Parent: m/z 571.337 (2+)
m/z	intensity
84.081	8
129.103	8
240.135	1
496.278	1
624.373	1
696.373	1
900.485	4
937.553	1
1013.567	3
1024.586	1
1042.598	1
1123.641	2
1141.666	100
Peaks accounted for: y4 (496.278); y5 +K (624.373); y7 +FE (900.485); y8 +L (1013.567); b7 (937.553); b8 +S (1024.586); prec (1141.666); immonium K-NH3 (84.081)
Rank 1: KLFEKKYSV
How sure: 90%
Bond coverage: 6 of 8
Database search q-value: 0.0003
From protein: TATA box-binding protein-associated factor RNA polymerase I subunit B (TAF1B, Q53T94)
Position in protein: 567-575

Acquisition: The sample under study is from Homo sapiens. The study characterises the HLA class I immunopeptidome of an Ewing sarcoma cell line expressing HLA-A*02:01 to find presented epitopes of the tumour-associated antigen LOXHD1. Cells were analysed before and after interferon gamma exposure, and the eluted peptides were fractionated into pools before LC-MS. Proteolytic digestion was not part of the sample preparation. MS instrument: Orbitrap Fusion.